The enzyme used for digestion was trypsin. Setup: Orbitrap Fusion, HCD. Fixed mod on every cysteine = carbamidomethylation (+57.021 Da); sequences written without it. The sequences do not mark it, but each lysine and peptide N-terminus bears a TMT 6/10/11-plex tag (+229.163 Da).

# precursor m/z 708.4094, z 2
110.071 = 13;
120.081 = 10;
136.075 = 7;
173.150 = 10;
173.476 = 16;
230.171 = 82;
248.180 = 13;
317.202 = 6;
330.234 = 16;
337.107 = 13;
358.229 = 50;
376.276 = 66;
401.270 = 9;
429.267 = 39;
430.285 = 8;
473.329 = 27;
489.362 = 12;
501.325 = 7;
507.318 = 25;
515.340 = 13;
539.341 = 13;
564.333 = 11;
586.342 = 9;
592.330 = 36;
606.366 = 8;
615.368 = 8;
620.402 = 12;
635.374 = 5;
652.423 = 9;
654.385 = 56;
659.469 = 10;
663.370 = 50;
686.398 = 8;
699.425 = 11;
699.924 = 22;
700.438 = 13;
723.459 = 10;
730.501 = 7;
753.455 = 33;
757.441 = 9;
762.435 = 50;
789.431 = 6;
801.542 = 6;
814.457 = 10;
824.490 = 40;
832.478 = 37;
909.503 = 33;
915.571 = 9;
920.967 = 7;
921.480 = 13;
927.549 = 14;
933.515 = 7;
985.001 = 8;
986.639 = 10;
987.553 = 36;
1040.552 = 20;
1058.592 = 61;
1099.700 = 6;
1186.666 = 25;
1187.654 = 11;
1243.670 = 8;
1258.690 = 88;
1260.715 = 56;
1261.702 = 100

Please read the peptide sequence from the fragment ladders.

Precursor (2+) at m/z 708.4094: neutral mass 1414.804 Da.

y series, C-terminal end first, starting from the mass of water plus a proton (19.018):
y1 376.276: +357.258 = K(+229.16)
y2 507.318: +131.042 = M
y3 654.385: +147.067 = F
y4 753.455: +99.070 = V
y5 824.490: +71.035 = A
y6 987.553: +163.063 = Y
y7 1058.592: +71.039 = A
The whole peptide (MH+) lies 357.22 above the last y ion, matching Q with the terminal +229.16

b series read N-terminus first; origin at a proton (1.007):
b1 358.229: +357.222 = Q with the terminal +229.16
b2 429.267: +71.038 = A
b3 592.330: +163.063 = Y
b4 663.370: +71.040 = A
b5 762.435: +99.065 = V
b6 909.503: +147.068 = F
b7 1040.552: +131.049 = M
From the final b ion to the full peptide (MH+, water subtracted): 357.25 = K(+229.16)

Spectrum assigned to QAYAVFMK (calc. 1414.805 Da).

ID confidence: 99%
Ion assignments:
imm. F	120.081
imm. Y	136.075
intact tag	230.171
a_1	330.234
b_1	358.229
y_1	376.276
a_2	401.270
b_2	429.267
y_2	507.318
a_3	564.333
b_3	592.330
a_4	635.374
y_3	654.385
b_4	663.370
y_4	753.455
b_5	762.435
y_5	824.490
b_6	909.503
y_6	987.553
b_7	1040.552
y_7	1058.592